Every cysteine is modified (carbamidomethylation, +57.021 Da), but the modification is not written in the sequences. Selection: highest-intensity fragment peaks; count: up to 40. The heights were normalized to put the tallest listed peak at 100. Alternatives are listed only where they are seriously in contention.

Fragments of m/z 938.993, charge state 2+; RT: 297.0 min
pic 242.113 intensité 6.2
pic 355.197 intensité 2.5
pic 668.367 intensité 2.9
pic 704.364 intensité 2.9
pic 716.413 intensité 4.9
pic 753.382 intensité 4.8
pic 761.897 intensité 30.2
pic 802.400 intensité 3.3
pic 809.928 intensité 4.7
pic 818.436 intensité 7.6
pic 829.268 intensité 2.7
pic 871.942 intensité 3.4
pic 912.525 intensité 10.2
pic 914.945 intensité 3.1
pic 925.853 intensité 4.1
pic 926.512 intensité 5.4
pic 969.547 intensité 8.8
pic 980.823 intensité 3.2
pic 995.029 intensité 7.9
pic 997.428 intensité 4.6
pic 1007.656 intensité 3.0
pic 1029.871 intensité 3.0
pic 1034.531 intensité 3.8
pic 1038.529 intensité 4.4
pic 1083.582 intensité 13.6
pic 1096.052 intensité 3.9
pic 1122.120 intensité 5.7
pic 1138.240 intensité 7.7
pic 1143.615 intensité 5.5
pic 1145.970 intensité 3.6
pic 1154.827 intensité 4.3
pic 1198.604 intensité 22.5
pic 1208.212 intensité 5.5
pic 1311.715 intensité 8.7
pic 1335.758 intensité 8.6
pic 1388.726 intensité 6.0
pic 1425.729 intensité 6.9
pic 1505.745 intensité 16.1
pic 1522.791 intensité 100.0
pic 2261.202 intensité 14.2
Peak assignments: 716.413 (y6), 912.525 (y8 +PV), 969.547 (y9 +G), 1083.582 (y10 +N), 1198.604 (y11 +D), 1311.715 (y12 +L), 1425.729 (y13 +N), 1522.791 (y14 +P), 761.897 (y14++), 818.436 (y15++ +L), 242.113 (b2 +(ac)-AQ), 355.197 (b3 +L), 1388.726 (b13), 704.364 (y13-H2O++), 1505.745 (y14-NH3), 753.382 (y14-NH3++), 809.928 (y15-NH3++)
Peptide call: (ac)-AQLPNLDNGPVNLSNLR - 0.90
Formula: C80H133N25O27; Backbone bonds with an ion: 10 of 16; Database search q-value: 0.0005; From protein: SM/Sec1-family protein (LOC112294845, A0A2K1J2T9); Protein positions: 2-18; Protein's organism: Physcomitrium patens; Precursor neutral mass: 1875.971 Da

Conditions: Sampled organism(s): Physcomitrium patens. Digestion was done with trypsin. The instrument used was LTQ Orbitrap Velos.